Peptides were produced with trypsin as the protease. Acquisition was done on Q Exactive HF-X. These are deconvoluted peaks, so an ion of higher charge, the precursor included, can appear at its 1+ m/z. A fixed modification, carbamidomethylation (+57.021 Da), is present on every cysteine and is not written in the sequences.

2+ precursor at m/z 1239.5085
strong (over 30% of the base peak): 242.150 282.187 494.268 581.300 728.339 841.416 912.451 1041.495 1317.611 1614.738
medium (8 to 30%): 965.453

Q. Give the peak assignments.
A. {"282.187": "y2", "494.268": "y4", "581.300": "y5", "728.339": "y6", "841.416": "y7", "912.451": "y8", "1041.495": "y9", "1317.611": "y11", "242.150": "b2", "1614.738": "y14-H3PO4"}

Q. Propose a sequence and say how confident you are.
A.
  LQLS[Phospho]DEES[Phospho]VFEEALM[Oxidation]SPDTR[Label:13C(6)] | 99%

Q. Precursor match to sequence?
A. The m/z should be 1239.5100 in theory, so the error is -1.2 ppm.

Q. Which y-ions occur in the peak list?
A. y2, y4, y5, y6, y7, y8, y9 and y11.

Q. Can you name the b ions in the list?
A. b2.